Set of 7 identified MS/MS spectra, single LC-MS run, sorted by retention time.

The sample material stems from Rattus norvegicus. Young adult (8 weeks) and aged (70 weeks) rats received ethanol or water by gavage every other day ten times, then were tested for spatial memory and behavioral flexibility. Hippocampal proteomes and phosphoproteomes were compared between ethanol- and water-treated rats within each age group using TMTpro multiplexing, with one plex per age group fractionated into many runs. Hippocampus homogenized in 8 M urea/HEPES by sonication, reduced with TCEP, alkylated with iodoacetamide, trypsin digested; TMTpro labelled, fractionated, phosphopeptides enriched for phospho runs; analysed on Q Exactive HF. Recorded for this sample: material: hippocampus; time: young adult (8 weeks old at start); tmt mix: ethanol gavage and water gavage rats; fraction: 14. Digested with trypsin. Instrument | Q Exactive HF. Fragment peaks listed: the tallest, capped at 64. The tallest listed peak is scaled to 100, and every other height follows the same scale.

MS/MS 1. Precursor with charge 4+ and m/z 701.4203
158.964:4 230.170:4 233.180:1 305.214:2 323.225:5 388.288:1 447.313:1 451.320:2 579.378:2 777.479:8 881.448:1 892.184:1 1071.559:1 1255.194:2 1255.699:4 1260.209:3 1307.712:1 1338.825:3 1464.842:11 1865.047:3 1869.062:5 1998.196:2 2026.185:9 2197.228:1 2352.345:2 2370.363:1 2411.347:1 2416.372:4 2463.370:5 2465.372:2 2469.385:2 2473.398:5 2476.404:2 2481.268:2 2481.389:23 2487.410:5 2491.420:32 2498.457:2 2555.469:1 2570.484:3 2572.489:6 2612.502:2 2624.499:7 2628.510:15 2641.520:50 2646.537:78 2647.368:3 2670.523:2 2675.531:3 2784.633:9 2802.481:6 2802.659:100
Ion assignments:
451.32 → y1+
579.38 → y2+
777.48 → y4+
1338.83 → y6+
447.31 → b2++
1464.84 → b8+
2026.19 → b10+
2352.35 → b13+
1998.20 → a10+
2802.66 → precursor+
305.21 → intact tag
Rank 1: [TMTpro]-RK[TMTpro]PSNASDK[TMTpro]EPTQK[TMTpro]
Chance of being right: 0.90
Elemental formula: C97[13C]28H212N26[15N]8O36
Organism: Rattus norvegicus

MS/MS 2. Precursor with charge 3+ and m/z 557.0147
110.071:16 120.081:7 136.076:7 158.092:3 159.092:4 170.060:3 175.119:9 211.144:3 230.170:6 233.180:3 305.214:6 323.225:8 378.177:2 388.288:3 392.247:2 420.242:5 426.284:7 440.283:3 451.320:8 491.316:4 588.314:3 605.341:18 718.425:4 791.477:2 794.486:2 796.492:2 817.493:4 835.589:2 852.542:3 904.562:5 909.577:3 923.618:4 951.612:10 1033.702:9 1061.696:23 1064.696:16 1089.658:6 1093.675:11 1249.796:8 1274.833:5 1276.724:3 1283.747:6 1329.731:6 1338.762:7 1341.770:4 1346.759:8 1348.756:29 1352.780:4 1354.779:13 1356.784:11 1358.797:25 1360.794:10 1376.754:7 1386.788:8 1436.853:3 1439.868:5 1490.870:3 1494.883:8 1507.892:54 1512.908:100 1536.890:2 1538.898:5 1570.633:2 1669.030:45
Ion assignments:
175.12 → y1+
605.34 → y5+
718.43 → y6+
817.49 → y7+
1249.80 → y8+
420.24 → b1+
852.54 → b2+
951.61 → b3+
1064.70 → b4+
1274.83 → b6+
158.09 → y1-NH3+
378.18 → y3-NH3+
588.31 → y5-NH3+
392.25 → a1+
923.62 → a3+
1669.03 → precursor+
136.08 → immonium Y
305.21 → intact tag
Rank 1: [TMTpro]-DK[TMTpro]VIPLYGR
Chance of being right: 0.99
Elemental formula: C65[13C]14H131N15[15N]4O19
Organism: Rattus norvegicus

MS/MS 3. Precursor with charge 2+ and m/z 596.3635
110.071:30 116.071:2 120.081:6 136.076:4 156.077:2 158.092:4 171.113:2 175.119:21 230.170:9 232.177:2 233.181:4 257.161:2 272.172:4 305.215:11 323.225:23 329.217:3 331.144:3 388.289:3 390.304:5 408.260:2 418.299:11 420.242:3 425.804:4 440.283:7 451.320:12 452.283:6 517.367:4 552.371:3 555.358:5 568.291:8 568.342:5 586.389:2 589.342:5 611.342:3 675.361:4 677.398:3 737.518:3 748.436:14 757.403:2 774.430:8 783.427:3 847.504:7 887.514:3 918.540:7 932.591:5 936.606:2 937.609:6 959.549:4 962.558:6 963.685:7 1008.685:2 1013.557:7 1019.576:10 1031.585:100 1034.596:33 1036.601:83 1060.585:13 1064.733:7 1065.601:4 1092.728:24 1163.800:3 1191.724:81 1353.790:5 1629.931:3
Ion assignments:
175.12 → y1+
675.36 → y6+
774.43 → y7+
418.30 → b1+
517.37 → b2+
677.40 → b3+
748.44 → b4+
847.50 → b5+
918.54 → b6+
158.09 → y1-NH3+
257.16 → y2-NH3+
757.40 → y7-NH3+
390.30 → a1+
1191.72 → precursor+
305.22 → intact tag
Rank 1: [TMTpro]-LVC[Carbamidomethyl]AVAVR
Chance of being right: 0.90
Elemental formula: C46[13C]7H95N13[15N]2O13S
Organism: Rattus norvegicus

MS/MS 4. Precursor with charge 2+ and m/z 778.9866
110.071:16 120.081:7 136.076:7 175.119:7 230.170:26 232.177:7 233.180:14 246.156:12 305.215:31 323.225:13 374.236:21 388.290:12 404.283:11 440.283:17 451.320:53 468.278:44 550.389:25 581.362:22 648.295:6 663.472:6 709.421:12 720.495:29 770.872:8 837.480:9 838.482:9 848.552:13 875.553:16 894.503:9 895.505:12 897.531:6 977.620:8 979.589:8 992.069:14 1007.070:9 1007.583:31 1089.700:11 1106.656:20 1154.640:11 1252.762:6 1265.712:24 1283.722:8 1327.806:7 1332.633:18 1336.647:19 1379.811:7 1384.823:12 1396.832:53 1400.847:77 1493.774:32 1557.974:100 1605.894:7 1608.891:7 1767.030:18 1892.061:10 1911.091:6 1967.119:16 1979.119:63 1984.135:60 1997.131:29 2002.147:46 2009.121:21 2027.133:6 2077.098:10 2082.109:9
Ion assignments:
451.32 → y1+
550.39 → y2+
663.47 → y3+
720.50 → y4+
848.55 → y5+
1089.70 → y7+
468.28 → b1+
581.36 → b2+
709.42 → b3+
837.48 → b4+
894.50 → b5+
1007.58 → b6+
1106.66 → b7+
440.28 → a1+
979.59 → a6+
136.08 → immonium Y
305.22 → intact tag
838.48 → b4+ isotope
Rank 1: [TMTpro]-YIQQGLVK[TMTpro]
Chance of being right: 0.99
Elemental formula: C60[13C]14H123N13[15N]4O18
Organism: Rattus norvegicus

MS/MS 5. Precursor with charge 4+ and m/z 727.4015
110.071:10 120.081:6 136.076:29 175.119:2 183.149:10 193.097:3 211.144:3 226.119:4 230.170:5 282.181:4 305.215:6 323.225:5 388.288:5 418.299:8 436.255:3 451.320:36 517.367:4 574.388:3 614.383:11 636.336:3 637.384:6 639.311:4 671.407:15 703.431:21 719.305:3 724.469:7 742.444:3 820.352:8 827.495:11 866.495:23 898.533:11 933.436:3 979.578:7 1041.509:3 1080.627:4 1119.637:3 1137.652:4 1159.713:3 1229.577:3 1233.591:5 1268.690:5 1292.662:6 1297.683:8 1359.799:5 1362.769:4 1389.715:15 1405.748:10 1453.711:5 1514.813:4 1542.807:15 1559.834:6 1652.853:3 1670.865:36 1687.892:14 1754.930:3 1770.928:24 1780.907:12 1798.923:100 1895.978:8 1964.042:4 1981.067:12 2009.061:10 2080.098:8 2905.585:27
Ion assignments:
451.32 → y1+
614.38 → y2+
671.41 → y3+
827.50 → y5+
898.53 → y6+
418.30 → b1+
517.37 → b2+
574.39 → b3+
703.43 → b4+
866.50 → b5+
979.58 → b6+
1080.63 → b7+
1137.65 → b8+
1268.69 → b9+
1405.75 → b10+
1542.81 → b11+
1670.87 → b12+
1798.92 → b13+
1895.98 → b14+
2009.06 → b15+
2080.10 → b16+
1119.64 → b8-H2O+
1652.85 → b12-H2O+
1780.91 → b13-H2O+
1514.81 → a11+
1770.93 → a13+
1981.07 → a15+
183.15 → PI-CO internal
211.14 → PI internal
226.12 → QP internal
282.18 → PIA internal
110.07 → immonium H
136.08 → immonium Y
305.22 → intact tag
Rank 1: [TMTpro]-IVGEYLTGMHHQQPIAVGGYK[TMTpro]
Chance of being right: 0.99
Elemental formula: C120[13C]14H210N30[15N]4O35S
Organism: Rattus norvegicus

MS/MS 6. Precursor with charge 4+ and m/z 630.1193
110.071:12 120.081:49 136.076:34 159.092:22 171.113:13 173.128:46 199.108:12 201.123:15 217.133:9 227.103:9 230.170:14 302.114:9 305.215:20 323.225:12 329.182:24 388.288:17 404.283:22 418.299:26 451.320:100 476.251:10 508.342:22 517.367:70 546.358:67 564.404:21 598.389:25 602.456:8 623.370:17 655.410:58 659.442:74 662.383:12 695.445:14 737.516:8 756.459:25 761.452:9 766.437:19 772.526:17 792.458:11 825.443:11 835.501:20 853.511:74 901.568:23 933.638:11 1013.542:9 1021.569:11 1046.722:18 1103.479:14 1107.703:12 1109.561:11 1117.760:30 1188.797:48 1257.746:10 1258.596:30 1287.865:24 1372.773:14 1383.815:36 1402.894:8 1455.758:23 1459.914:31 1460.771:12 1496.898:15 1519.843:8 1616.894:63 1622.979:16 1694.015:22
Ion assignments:
662.38 → y6+
761.45 → y7+
1021.57 → y9+
737.52 → b1+
1107.70 → b4+
1383.82 → b6+
1496.90 → b7+
120.08 → immonium F
136.08 → immonium Y
305.22 → intact tag
Rank 1: [TMTpro]-K[TMTpro]LQEFELPYVSVTSLR
Chance of being right: 0.90
Elemental formula: C104[13C]14H191N23[15N]4O32
Organism: Rattus norvegicus

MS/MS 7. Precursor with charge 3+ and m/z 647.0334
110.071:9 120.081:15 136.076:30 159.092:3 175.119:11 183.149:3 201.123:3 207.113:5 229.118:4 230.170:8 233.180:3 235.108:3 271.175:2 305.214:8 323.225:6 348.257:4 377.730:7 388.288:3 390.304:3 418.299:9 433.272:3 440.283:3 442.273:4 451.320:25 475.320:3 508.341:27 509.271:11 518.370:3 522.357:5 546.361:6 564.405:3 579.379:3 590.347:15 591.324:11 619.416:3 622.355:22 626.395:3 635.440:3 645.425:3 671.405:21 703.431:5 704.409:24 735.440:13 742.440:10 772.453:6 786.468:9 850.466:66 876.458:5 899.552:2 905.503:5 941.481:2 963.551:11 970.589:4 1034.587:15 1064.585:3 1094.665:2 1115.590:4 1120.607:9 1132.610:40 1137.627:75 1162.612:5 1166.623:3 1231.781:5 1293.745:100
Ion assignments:
451.32 → y1+
508.34 → y2+
671.41 → y3+
742.44 → y4+
905.50 → y5+
509.27 → b2+
622.36 → b3+
735.44 → b4+
850.47 → b5+
963.55 → b6+
1034.59 → b7+
786.47 → b5-CH4SO+
899.55 → b6-CH4SO+
970.59 → b7-CH4SO+
136.08 → immonium Y
305.21 → intact tag
Rank 1: [TMTpro]-GM[Oxidation]LLDLAYAYGK[TMTpro]
Chance of being right: 0.99
Elemental formula: C77[13C]14H145N15[15N]4O24S
Organism: Rattus norvegicus